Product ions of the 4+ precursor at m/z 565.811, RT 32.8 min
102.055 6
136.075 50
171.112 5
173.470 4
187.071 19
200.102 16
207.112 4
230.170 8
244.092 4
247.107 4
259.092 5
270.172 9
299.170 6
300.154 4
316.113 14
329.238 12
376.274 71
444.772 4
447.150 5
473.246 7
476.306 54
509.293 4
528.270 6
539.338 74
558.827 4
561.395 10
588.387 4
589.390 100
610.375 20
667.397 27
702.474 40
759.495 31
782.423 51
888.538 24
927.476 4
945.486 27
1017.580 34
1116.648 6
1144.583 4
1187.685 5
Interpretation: (tmt)-VFILGEEVAQYN(deam)GAYK(tmt) [near certain]
Elemental formula: C100[13C]8H164N20[15N]2O30; Share of listed intensity explained: 94%; Backbone bonds with an ion: 15 of 15; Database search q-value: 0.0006; Protein match: Pyruvate dehydrogenase E1 component subunit beta, mitochondrial (CTHT_0006350, G0RYE0); Location: 76-91; Order taken from the database: none
Peak labels: y1 (376.274); y2 (539.338); y2++ (270.172); y3 (610.375); y4 (667.397); y5 (782.423); y6 (945.486); y6++ (473.246); y8 (1144.583); b1 (329.238); b2 (476.306); b3 (589.390); b4 (702.474); b5 (759.495); b6 (888.538); b7 (1017.580); b8 (1116.648); b9 (1187.685); a3 (561.395); int(LG) (171.112); int(GE) (187.071); int(AQ) (200.102); int(N(deam)GA) (244.092); int(EE) (259.092); int(VAQ) (299.170); int(LGE) (300.154); int(GEE) (316.113); imm E (102.055); imm Y (136.075); intact tag (230.170)

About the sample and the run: The origin of the sample is Thermochaetoides thermophila. Sample details: strain: CGMCC 3.17990; material: mycelium; medium: CCM medium; time: 3 days growth; temperature: 30, 50 and 55 °C mixed in one TMT set; fraction: 1. Enzymatic digestion was performed using trypsin. The instrument in this experiment was Q Exactive Plus; ions were fragmented by HCD.